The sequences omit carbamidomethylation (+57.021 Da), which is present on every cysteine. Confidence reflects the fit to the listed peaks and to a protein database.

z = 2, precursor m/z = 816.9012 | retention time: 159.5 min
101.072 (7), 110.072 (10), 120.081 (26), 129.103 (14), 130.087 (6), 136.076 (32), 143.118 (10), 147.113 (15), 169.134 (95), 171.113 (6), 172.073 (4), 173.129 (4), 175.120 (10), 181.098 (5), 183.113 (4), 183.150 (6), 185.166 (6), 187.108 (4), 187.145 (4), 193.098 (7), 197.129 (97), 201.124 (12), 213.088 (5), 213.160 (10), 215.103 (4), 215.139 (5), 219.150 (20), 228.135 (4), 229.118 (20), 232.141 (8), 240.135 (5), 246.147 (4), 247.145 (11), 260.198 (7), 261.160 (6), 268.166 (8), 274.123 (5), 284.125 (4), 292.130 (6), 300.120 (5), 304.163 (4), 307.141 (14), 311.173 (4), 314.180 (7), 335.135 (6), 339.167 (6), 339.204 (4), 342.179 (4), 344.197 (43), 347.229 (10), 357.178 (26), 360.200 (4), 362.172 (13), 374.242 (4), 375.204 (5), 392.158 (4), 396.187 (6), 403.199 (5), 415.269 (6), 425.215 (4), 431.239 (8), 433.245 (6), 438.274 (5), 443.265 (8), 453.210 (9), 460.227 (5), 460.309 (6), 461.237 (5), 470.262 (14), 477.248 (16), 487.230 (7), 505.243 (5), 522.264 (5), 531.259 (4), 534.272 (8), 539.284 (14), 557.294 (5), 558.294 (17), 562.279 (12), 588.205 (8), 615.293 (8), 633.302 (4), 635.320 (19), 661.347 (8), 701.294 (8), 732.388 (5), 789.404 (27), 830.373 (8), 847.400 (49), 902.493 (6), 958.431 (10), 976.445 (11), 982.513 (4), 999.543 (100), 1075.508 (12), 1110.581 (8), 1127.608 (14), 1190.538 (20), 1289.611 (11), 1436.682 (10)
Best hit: PVFVDVEPDTCNIK
Match probability: 99%
Modified residues: only the fixed ones | Calculated mass: 1631.7865 Da | Explained intensity: 43% | Backbone bonds with an ion: 11 of 13 | Organism: Bordetella bronchiseptica | Observed mass: 1631.788 Da
Labelled peaks:
- 147.113: y1
- 260.198: y2
- 374.242: y3
- 534.272: y4
- 635.320: y5
- 847.400: y7
- 976.445: y8
- 1075.508: y9
- 1190.538: y10
- 1289.611: y11
- 1436.682: y12
- 197.129: b2
- 344.197: b3
- 443.265: b4
- 558.294: b5
- 129.103: y1-H2O
- 130.087: y1-NH3
- 830.373: y7-NH3
- 958.431: y8-H2O
- 169.134: a2
- 415.269: a4
- 362.172: int. FVD
- 461.237: int. VFVD
- 701.294: int. PDTCNI
- 120.081: imm F

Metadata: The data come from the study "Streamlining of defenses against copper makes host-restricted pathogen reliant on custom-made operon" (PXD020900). Sample source (organism): Bordetella bronchiseptica. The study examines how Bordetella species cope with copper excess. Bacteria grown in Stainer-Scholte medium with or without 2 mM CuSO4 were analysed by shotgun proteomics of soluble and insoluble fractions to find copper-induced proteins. Conditions of this sample: material: cells; medium: Stainer-Scholte medium. Proteins were subjected to digestion with trypsin. Instrument of acquisition: Q Exactive.